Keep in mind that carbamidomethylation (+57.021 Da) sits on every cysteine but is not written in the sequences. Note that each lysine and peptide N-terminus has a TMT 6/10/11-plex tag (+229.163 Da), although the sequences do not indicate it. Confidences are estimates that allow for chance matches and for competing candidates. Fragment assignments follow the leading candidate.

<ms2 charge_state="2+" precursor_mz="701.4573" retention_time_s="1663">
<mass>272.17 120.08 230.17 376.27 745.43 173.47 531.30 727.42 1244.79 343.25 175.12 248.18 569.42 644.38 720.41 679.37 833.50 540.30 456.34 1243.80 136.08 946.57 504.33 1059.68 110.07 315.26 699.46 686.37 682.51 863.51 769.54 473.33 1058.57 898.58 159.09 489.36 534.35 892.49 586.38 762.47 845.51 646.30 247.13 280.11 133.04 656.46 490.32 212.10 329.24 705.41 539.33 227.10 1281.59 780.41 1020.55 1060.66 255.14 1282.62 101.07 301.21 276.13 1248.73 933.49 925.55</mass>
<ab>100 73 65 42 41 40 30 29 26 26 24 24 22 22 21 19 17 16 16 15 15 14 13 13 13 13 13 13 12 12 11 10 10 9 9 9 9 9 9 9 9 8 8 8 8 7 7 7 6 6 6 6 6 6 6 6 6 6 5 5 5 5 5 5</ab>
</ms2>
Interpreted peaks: y1 +K = 376.27, y2 +Q = 504.33, y4 +SE = 720.41, y5 +L = 833.50, y6 +L = 946.57, b1 +L = 343.25, b2 +I = 456.34, b3 +L = 569.42, b4 +L = 682.51, b5 +S = 769.54, b6 +E = 898.58, a1 = 315.26, imm Q = 101.07, tag ion = 230.17
Interpretation: LILLSEQK
Certainty: 99%
Chemical formula: C59[13C]8H118N12[15N]2O17 | Calculated mass: 1400.9008 Da | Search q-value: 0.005 | Protein: Mitochondrial heat shock protein 60-like protein (CTHT_0006080, G0RYB3) | Position in protein: 245-252 | Neutral mass: 1400.900 Da | Termini: one end was not made by the enzyme | Order not fixed by the main ion series: none

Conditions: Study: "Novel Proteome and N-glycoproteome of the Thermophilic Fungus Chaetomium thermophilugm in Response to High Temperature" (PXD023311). In terms of species, the sample is from Thermochaetoides thermophila. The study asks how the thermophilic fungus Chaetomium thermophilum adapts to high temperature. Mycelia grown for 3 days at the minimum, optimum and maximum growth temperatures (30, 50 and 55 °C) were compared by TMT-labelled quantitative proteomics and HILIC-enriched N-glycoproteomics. Experimental condition: strain: CGMCC 3.17990; material: mycelium; medium: CCM medium; time: 3 days growth; temperature: 30, 50 and 55 °C mixed in one TMT set; fraction: 1. Protein digestion was performed with trypsin. The instrument in this experiment was Q Exactive Plus; ions were fragmented by HCD.